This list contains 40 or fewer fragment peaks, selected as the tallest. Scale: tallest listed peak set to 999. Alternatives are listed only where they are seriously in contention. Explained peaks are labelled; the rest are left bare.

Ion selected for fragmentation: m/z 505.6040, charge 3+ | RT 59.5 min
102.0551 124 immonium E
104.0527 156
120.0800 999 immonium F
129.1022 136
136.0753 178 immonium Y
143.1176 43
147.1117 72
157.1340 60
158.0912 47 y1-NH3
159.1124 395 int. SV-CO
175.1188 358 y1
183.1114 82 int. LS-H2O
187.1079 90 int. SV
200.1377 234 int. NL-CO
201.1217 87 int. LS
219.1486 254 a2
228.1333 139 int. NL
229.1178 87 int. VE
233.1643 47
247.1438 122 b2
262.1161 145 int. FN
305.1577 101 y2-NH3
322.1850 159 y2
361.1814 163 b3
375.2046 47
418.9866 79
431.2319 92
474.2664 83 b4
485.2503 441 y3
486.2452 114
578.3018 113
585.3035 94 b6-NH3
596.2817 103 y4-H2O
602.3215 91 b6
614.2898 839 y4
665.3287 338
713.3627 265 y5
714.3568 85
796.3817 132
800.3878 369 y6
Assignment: VFNLAGLSVEYFR
Estimated confidence: high, 99%
Modified residues: none; Chemical formula: C72H107N17O19; Calculated monoisotopic mass: 1513.7929 Da; Error: -1.8 ppm; Intensity explained: 80%; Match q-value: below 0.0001; Observed mass: 1513.790 Da; Order not fixed by the main ion series: V1-F2, A5-G6

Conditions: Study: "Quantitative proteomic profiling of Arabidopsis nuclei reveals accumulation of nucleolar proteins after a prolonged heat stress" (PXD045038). The sample is from Arabidopsis thaliana. Sample conditions: strain: Col-0; material: seedling nuclei; time: 15-day-old seedlings; medium: MS medium with 1% sucrose; extract: nuclear protein extract. The protein sample was treated with trypsin for digestion. The peptides were measured on Q Exactive Plus.